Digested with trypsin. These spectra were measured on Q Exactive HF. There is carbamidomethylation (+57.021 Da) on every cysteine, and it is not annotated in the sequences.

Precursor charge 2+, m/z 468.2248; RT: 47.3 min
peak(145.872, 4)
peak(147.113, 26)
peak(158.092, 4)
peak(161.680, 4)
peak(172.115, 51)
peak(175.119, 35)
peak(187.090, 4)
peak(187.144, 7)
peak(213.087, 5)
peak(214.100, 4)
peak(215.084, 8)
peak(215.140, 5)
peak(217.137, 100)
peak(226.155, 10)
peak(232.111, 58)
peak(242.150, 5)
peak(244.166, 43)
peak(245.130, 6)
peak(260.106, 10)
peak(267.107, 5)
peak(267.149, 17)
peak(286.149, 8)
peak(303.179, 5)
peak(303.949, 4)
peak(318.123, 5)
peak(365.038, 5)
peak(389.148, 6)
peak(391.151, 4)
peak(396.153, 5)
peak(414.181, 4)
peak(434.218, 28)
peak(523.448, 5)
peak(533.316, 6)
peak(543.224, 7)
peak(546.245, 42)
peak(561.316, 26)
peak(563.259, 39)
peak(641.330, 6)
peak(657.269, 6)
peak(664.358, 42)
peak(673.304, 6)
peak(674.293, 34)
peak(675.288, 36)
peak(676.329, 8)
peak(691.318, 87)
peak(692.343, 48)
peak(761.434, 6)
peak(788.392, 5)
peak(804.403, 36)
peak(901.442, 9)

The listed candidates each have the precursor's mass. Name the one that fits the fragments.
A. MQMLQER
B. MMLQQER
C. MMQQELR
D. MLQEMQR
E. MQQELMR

Answer: D
b and y ions matched: 4 for A, 2 for B, 3 for C, 7 for D and 3 for E.

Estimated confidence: confident
Peak labels: y1-NH3 158.092, y1 175.119, a2 217.137, MQ-CO internal 232.111, LQ internal 242.150, b2 245.130, MQ internal 260.106, y2-NH3 286.149, y2 303.179, QEM internal 389.148, y3 434.218, y4 563.259, y5-H2O 673.304, y5-NH3 674.293, y5 691.318, y6 804.403